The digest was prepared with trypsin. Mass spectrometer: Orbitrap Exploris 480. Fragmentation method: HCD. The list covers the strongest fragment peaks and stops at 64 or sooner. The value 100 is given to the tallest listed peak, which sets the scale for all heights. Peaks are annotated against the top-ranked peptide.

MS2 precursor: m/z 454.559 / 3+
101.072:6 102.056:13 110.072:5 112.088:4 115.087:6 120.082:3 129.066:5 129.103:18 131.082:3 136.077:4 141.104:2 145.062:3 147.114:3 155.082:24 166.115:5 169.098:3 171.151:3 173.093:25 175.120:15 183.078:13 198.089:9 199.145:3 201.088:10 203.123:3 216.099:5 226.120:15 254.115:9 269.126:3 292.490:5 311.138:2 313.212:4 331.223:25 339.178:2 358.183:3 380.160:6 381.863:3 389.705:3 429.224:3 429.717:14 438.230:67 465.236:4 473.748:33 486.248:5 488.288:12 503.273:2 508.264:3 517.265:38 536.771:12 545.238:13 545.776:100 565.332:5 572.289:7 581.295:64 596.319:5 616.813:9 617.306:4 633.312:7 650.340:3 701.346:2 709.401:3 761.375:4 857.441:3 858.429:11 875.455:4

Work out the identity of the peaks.
175.120 (y1), 331.223 (y2), 166.115 (y2^2+), 503.273 (y4), 650.340 (y5), 389.705 (y6^2+), 875.455 (y7), 438.230 (y7^2+), 473.748 (y8^2+), 517.265 (y9^2+), 545.776 (y10^2+), 581.295 (y11^2+), 616.813 (y12^2+), 201.088 (b2), 313.212 (y2-H2O), 429.224 (y3-NH3), 486.248 (y4-NH3), 633.312 (y5-NH3), 761.375 (y6-NH3), 857.441 (y7-H2O), 858.429 (y7-NH3), 429.717 (y7-NH3^2+), 465.236 (y8-NH3^2+), 508.264 (y9-H2O^2+), 536.771 (y10-H2O^2+), 572.289 (y11-H2O^2+), 183.078 (b2-H2O), 254.115 (b3-H2O), 311.138 (b4-H2O), 102.056 (a1), 173.093 (a2), 129.066 (internal AG), 141.104 (internal AP-CO), 145.062 (internal GS), 169.098 (internal AP), 198.089 (internal AGS-H2O), 216.099 (internal AGS), 226.120 (internal PQ), 545.238 (internal PQFGD), 101.072 (Q immonium), 112.088 (R-NH3 immonium), 120.082 (F immonium)

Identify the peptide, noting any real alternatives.
1. EAAGSAPQFGDRR [firm]

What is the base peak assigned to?
The ion observed at m/z 545.776 is y10^2+. It represents the last 10 residues (GSAPQFGDRR), charge 2+.

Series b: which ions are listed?
b2.

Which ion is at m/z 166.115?
Peak at m/z 166.115, assigned y2^2+: the last 2 residues (RR), charge 2+.

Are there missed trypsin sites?
1, on the C-terminal side of R12.